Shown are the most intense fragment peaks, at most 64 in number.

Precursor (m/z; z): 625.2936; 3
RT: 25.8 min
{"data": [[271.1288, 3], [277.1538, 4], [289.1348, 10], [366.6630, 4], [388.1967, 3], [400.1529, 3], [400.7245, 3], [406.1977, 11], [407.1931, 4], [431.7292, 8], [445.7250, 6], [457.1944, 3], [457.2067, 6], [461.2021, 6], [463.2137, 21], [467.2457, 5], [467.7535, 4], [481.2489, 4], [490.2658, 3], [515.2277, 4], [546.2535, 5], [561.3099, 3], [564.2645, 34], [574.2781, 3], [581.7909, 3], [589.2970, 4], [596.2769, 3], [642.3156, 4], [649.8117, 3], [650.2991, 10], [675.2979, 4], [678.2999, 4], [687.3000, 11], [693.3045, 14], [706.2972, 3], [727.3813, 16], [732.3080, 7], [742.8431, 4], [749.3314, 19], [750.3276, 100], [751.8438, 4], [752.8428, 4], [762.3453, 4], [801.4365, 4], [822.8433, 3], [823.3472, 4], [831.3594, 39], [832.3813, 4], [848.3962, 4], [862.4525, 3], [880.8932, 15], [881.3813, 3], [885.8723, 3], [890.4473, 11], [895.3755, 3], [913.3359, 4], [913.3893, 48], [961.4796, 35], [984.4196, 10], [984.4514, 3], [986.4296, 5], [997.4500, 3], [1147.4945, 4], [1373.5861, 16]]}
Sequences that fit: {"LVC[+57.0215]KPEYAYGETGSGDK": "99%"}
Mods: carbamidomethylation on C3; Theoretical neutral mass: 1872.8564 Da; Precursor mass error: +1.4 ppm; Intensity explained: 75%; Bonds covered: 11 of 16; Stretches of unproven order: C3-K4, P5-E6, S14-K17
Peak annotations: 406.1977 [y4], 463.2137 [y5], 564.2645 [y6], 693.3045 [y7], 750.3276 [y8], 913.3893 [y9], 457.1944 [y9 2+], 984.4196 [y10], 1147.4945 [y11], 1373.5861 [y13], 687.3000 [y13 2+], 831.3594 [y15 2+], 880.8932 [y16 2+], 727.3813 [b6], 890.4473 [b7], 445.7250 [b7 2+], 961.4796 [b8], 481.2489 [b8 2+], 546.2535 [y6-H2O], 675.2979 [y7-H2O], 732.3080 [y8-H2O], 366.6630 [y8-H2O 2+], 895.3755 [y9-H2O], 678.2999 [y13-H2O 2+], 822.8433 [y15-NH3 2+], 862.4525 [a7], 289.1348 [internal-C[+57.0215]K], 461.2021 [internal-PEYA], 515.2277 [internal-C[+57.0215]KPE], 823.3472 [y15-NH3 2+ iso1]

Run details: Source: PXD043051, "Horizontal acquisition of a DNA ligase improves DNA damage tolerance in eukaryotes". The specimen is from Adineta vaga. Experimental condition: material: whole animal soluble protein extract. Digest: trypsin. Instrument used: timsTOF Pro.